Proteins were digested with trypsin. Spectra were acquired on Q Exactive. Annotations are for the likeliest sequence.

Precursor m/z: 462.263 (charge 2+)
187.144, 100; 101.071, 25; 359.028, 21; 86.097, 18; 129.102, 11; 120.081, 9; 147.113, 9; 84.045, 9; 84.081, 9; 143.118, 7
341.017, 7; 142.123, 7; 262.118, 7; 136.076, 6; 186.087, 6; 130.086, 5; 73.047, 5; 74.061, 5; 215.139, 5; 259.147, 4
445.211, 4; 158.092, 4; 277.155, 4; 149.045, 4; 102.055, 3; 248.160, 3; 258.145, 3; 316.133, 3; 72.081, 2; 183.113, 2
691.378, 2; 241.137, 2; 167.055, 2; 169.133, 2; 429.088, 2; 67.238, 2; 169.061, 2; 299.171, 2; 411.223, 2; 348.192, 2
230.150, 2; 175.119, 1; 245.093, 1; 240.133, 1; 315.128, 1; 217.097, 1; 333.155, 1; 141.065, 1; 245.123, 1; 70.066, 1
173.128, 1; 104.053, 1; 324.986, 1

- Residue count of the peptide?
  The peptide has 8 residues.

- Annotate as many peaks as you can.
  147.113 is y1, 248.160 is y2, 411.223 is y3, 215.139 is b2, 129.102 is y1-H2O, 130.086 is y1-NH3, 230.150 is y2-H2O, 691.378 is y6-H2O, 74.061 is a1, 187.144 is a2, 158.092 is QG-CO internal, 186.087 is QG internal, 277.155 is LY internal, 299.171 is IQG internal, 84.045 is immonium Q-NH3, 84.081 is immonium K-NH3, 86.097 is immonium L/I, 101.071 is immonium Q, 136.076 is immonium Y

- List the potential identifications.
  1. TIQGLYTK (95%)

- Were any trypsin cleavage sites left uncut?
  No.

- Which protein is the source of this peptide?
  Type 2 lantibiotic biosynthesis LanM family protein (lanM, A0A0B6B0E3), residues 307 to 314.

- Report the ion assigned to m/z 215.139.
  Peak m/z 215.139 -> b2: the first 2 residues (TI), charge 1+.

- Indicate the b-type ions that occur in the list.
  b2.